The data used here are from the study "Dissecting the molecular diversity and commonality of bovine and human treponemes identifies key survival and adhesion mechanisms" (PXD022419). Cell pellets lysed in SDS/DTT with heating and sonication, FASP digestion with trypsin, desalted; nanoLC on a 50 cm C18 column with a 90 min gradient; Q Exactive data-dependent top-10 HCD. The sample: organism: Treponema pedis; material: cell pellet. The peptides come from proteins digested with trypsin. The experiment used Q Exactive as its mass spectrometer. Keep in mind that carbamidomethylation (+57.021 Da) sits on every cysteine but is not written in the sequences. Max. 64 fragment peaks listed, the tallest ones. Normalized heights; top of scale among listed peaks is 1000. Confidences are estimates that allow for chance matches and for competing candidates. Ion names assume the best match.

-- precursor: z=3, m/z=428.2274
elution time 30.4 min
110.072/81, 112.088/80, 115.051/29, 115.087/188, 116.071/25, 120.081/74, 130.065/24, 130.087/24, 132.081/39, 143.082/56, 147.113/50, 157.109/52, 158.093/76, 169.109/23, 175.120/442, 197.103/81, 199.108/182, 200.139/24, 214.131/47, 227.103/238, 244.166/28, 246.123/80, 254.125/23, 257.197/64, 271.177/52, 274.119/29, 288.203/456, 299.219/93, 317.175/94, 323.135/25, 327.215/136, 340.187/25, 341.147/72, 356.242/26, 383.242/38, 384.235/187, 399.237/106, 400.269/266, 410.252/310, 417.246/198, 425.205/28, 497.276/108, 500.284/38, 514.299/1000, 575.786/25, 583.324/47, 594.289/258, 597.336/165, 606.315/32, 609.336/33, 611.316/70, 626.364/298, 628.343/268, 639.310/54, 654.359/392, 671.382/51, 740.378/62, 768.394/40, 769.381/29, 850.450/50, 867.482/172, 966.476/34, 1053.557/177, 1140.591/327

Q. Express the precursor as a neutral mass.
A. 1281.660 Da [(m/z − 1.00728) × 3].

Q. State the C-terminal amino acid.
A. Arginine (R).

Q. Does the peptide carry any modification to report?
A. No, none to report.

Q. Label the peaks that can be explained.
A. 175.120 (y(1)); 500.284 (y(4)); 597.336 (y(5)); 867.482 (y(7)); 1053.557 (y(8)); 1140.591 (y(9)); 606.315 (y(10)++); 143.082 (b(2)); 157.109 (y(1)-H2O); 158.093 (y(1)-NH3); 850.450 (y(7)-NH3); 115.087 (a(2)); 112.088 (R-NH3 immonium)

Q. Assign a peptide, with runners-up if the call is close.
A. AASWNRPPIDR
ID confidence: probable
Competing matches: AASWNRPPDIR [unlikely]
Two adjacent residues could be the other way round.
Likely co-fragmented peptide: RGLTPENPELR, charge 3, m/z 427.90; its peaks: 214.131 (b(2)); 288.203 (y(2)); 327.215 (b(3)); 417.246 (y(3)); 514.299 (y(4)); 628.343 (y(5)); 654.359 (b(6))